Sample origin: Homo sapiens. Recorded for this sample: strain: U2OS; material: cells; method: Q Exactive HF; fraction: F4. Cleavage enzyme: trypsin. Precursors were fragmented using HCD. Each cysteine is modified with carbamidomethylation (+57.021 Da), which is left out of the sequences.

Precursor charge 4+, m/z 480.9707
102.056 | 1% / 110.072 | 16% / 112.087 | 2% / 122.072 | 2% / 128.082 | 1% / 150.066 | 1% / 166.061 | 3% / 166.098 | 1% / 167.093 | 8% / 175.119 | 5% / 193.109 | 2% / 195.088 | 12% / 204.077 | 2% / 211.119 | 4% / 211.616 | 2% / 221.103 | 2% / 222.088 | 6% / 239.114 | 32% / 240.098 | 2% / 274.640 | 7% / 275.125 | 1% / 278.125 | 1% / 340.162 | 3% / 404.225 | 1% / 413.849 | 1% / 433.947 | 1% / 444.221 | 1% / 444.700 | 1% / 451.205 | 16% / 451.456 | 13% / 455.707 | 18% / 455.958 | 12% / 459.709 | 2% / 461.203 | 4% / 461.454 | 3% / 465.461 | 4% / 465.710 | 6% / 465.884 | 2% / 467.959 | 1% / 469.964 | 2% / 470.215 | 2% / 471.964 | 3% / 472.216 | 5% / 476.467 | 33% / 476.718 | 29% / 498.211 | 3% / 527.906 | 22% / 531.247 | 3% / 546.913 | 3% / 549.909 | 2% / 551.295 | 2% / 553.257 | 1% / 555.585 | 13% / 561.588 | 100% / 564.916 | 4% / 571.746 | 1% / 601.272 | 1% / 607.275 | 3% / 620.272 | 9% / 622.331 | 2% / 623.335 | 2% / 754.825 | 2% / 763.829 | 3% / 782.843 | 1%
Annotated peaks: [(102.056, "immonium E"), (110.072, "immonium H"), (112.087, "immonium R-NH3"), (175.119, "y1+"), (211.119, "a2+"), (221.103, "b2-H2O+"), (239.114, "b2+"), (274.640, "y4++"), (340.162, "b3+"), (413.849, "y10+++"), (444.221, "internal TGER"), (455.707, "y15++++"), (455.958, "y15++++ isotope"), (465.884, "y11+++"), (476.467, "p-H2O++++"), (476.718, "p-NH3++++"), (498.211, "y8++"), (527.906, "y13+++"), (531.247, "y4-NH3+"), (561.588, "y14+++"), (571.746, "y9++"), (607.275, "y15+++"), (620.272, "y10++"), (782.843, "y13-NH3++")]
Best candidate: THTGERPFGCTECGRR [very strong, 99%]
Error: +3.0 ppm; Explained intensity: 69%; Bonds covered: 9 of 15; Protein: Zinc finger protein 771 (ZNF771, Q7L3S4); Organism: Homo sapiens